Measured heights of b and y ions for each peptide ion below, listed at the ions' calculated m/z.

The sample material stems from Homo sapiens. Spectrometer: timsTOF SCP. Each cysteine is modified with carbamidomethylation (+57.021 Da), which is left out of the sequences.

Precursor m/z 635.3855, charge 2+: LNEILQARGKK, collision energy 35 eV
357.177 660 b3
470.261 852 b4
583.345 376 b5
687.426 605 y6
782.441 999 b7
800.510 697 y7
1156.680 541 y10

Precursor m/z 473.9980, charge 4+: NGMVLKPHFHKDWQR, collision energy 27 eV
435.222 452 y6++
489.257 603 y3
515.265 744 b5
577.286 481 y8++
604.284 434 y4
625.812 999 y9++
645.350 811 b11++
689.860 292 y10++
732.379 368 y5
795.904 679 b13++
869.438 500 y6

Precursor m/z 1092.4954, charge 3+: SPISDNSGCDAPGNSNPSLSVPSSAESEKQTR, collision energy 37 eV
500.235 445 b5
532.320 108 y4
610.299 493 y11++
703.350 999 y13++
748.395 554 y6
877.437 132 y7
1104.426 470 b11
1219.591 710 y11

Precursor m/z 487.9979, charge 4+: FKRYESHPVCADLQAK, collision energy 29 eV
218.150 419 y2
346.208 733 y3
403.197 999 y7++
459.293 970 y4
474.738 790 b7++
501.258 828 y9++
572.799 447 b9++
595.335 657 b4
645.357 352 y6
652.814 552 b10++
745.846 438 b12++
805.387 619 y7
904.456 228 y8
948.469 542 b7

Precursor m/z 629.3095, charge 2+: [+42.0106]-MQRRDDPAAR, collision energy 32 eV
414.246 999 y4
458.218 72 b3
529.273 207 y5
614.319 106 b4
644.300 34 y6
729.346 173 b5
800.401 87 y7
844.373 140 b6
1083.500 72 b9

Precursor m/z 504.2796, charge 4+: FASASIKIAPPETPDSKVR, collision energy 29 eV
219.113 290 b2
274.187 319 y2
302.674 290 y5++
351.201 306 y6++
401.725 163 y7++
402.282 204 y3
445.261 182 b9++
466.246 175 y8++
489.314 396 y4
514.772 204 y9++
542.313 80 b11++
563.299 227 y10++
577.298 175 b6
598.817 61 y11++
604.341 523 y5
701.394 999 y6
705.393 163 b7
763.398 124 b15++
802.442 332 y7
818.477 262 b8
889.514 64 b9
931.484 223 y8
1028.537 188 y9
1125.590 147 y10
1196.627 118 y11

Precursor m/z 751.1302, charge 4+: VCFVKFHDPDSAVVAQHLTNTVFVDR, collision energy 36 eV
260.106 943 b2
407.175 694 b3
517.250 601 b8++
536.283 490 y4
565.776 370 b9++
601.320 472 y10++
623.290 999 b10++
635.351 518 y5
665.349 435 y11++
700.868 287 y12++
702.324 83 b12++
736.399 740 y6
750.402 647 y13++
751.858 666 b13++
781.407 398 b6
799.936 416 y14++
835.455 314 y15++
850.442 740 y7
918.465 389 b7
951.489 416 y8
969.470 435 b17++
985.010 490 y18++
1064.573 389 y9
1201.632 213 y10

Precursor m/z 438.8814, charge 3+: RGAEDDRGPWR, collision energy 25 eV
285.167 650 b3
336.190 782 y5++
361.198 622 y2
393.704 933 y6++
414.210 500 b4
429.197 613 b8++
451.217 754 y7++
458.251 698 y3
515.273 905 y4
529.237 829 b5
570.763 999 b10++
579.768 424 y10++
644.263 358 b6

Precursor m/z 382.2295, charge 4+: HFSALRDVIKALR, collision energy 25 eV
285.135 134 b2
288.203 148 y2
359.240 492 y3
372.167 415 b3
414.212 999 b7++
463.746 436 b8++
487.335 246 y4